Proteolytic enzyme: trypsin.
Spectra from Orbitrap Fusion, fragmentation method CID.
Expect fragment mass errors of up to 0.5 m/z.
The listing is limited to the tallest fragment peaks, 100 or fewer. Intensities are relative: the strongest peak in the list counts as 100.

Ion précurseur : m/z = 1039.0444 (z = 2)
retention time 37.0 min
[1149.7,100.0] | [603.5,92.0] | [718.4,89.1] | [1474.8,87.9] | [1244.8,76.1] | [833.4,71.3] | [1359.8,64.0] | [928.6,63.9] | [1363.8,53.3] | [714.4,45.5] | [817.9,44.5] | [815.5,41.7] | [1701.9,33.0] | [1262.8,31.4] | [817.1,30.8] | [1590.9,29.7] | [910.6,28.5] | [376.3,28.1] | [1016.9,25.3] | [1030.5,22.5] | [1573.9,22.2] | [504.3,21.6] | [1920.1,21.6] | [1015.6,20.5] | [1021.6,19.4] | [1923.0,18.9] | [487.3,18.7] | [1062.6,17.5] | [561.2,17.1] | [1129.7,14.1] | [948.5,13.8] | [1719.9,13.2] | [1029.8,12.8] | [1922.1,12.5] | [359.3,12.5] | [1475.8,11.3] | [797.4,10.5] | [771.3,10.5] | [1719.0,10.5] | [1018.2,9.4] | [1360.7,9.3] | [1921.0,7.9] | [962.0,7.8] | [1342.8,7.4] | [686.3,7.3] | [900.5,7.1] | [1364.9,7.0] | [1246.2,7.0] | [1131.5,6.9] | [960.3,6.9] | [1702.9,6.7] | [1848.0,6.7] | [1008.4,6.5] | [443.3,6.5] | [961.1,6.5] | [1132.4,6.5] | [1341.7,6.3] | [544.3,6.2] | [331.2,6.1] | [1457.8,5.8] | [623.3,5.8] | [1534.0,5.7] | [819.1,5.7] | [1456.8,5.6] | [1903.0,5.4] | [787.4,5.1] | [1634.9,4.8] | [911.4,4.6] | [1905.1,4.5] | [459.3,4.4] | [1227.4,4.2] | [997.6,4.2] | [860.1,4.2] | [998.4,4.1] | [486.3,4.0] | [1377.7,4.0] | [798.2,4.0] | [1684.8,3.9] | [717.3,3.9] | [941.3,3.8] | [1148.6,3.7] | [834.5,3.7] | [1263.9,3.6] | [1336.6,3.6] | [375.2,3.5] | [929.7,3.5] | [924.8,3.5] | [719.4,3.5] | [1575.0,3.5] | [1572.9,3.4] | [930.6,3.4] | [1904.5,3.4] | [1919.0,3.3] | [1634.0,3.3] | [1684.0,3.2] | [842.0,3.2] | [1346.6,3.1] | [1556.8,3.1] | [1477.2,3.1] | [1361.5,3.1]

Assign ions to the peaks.
376.3 -> y1, 504.3 -> y2, 603.5 -> y3, 718.4 -> y4, 833.4 -> y5, 948.5 -> y6, 1062.6 -> y7, 1149.7 -> y8, 1262.8 -> y9, 1363.8 -> y10, 1534.0 -> y11, 1590.9 -> y12, 1719.0 -> y13, 860.1 -> y13^2, 359.3 -> b1, 487.3 -> b2, 544.3 -> b3, 714.4 -> b4, 815.5 -> b5, 928.6 -> b6, 1015.6 -> b7, 1129.7 -> b8, 1244.8 -> b9, 1359.8 -> b10, 1474.8 -> b11, 1573.9 -> b12, 1701.9 -> b13, 1131.5 -> y8-H2O, 1346.6 -> y10-NH3, 1572.9 -> y12-H2O, 797.4 -> b5-H2O, 910.6 -> b6-H2O, 997.6 -> b7-H2O, 1341.7 -> b10-H2O, 1342.8 -> b10-NH3, 1456.8 -> b11-H2O, 1457.8 -> b11-NH3, 1556.8 -> b12-NH3, 1684.0 -> b13-H2O, 1684.8 -> b13-NH3, 331.2 -> a1, 459.3 -> a2, 686.3 -> a4, 900.5 -> a6, 719.4 -> y4 iso1, 798.2 -> b5-H2O iso1, 834.5 -> y5 iso1, 929.7 -> b6 iso1, 1263.9 -> y9 iso1, 1360.7 -> b10 iso1, 1364.9 -> y10 iso1, 1475.8 -> b11 iso1, 1575.0 -> b12 iso1, 1702.9 -> b13 iso1, 1719.9 -> y13 iso1

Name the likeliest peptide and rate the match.
[+229.1629]-EQGK[+42.0106]TISNDDDVQK[+229.1629]
Confidence: 0.99